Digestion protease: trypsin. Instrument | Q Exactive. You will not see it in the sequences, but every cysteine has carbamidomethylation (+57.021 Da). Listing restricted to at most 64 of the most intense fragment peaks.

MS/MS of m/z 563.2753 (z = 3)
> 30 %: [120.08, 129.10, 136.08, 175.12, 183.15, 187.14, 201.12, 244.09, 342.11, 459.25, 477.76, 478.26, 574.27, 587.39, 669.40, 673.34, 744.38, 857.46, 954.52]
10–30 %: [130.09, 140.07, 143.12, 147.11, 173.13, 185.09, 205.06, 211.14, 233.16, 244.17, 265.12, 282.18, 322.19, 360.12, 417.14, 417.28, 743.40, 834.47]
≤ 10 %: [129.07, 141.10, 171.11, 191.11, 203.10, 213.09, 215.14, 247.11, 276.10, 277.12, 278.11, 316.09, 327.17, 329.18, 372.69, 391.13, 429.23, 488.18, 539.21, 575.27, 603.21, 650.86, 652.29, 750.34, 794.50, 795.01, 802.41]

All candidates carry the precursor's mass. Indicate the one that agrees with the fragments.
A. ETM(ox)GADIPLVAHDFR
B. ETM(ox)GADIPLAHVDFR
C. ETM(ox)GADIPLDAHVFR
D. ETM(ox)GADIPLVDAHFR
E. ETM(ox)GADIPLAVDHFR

Result: E, ETM(ox)GADIPLAVDHFR.

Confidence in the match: 0.99
What each peak is: imm. F (120.08) | int(GA) (129.07) | int(AV-CO) (143.12) | int(AV) (171.11) | y1+ (175.12) | int(IP-CO) (183.15) | a2+ (203.10) | int(M(ox)G) (205.06) | int(IP) (211.14) | b2-H2O+ (213.09) | int(GAD) (244.09) | int(M(ox)GA) (276.10) | int(PLA) (282.18) | y2+ (322.19) | b3-H2O+ (360.12) | y6++ (372.69) | int(M(ox)GAD) (391.13) | b4-H2O+ (417.14) | y7++ (429.23) | y3+ (459.25) | y8++ (477.76) | y8++ isotope (478.26) | b5-H2O+ (488.18) | y4+ (574.27) | b6-H2O+ (603.21) | y5+ (673.34) | y6+ (744.38) | y7+ (857.46) | y8+ (954.52)